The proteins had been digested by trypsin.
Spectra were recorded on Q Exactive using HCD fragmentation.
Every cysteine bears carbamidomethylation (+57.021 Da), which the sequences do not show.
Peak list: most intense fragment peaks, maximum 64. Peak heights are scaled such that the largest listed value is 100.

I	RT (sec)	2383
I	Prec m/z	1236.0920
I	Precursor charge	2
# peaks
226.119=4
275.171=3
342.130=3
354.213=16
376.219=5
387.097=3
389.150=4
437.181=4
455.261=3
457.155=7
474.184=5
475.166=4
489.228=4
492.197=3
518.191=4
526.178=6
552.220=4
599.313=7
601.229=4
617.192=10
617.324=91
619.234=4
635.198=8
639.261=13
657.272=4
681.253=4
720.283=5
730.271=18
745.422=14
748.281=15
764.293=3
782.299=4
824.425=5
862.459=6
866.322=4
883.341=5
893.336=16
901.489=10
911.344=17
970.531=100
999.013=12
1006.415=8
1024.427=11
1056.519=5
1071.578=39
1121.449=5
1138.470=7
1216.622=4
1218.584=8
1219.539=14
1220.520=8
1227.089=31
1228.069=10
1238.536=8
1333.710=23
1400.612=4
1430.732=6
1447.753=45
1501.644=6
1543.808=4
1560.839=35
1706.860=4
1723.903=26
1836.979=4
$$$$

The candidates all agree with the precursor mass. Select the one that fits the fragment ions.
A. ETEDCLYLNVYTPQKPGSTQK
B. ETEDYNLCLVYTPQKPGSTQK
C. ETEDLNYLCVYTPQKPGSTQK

The answer is A.

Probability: 0.99
Peak annotations: 970.531 = y9 | 617.324 = y6 | 1447.753 = y13 | 1071.578 = y10 | 1560.839 = y14 | 1227.089 = prec-H2O²⁺ | 1723.903 = y15 | 1333.710 = y12 | 730.271 = b6-H2O | 911.344 = b7 | 893.336 = b7-H2O | 354.213 = int PQK | 748.281 = b6 | 745.422 = y7 | 1219.539 = b10-H2O | 999.013 = y17²⁺ | 1024.427 = b8 | 617.192 = b5-H2O | 1220.520 = b10-NH3 | 1006.415 = b8-H2O | 635.198 = b5 | 457.155 = b4-H2O | 1138.470 = b9 | 599.313 = y6-H2O | 862.459 = y15²⁺ | 1501.644 = b12 | 1430.732 = y13-NH3 | 376.219 = y3 | 1121.449 = b9-NH3 | 720.283 = a6 | 1056.519 = y18²⁺ | 226.119 = int PQ | 1836.979 = y16 | 1216.622 = y11-H2O | 1400.612 = b11 | 475.166 = b4 | 1706.860 = y15-NH3 | 389.150 = int DCL | 1543.808 = y14-NH3 | 518.191 = int EDCL | 275.171 = y2 | 342.130 = b3-H2O | 455.261 = int TPQK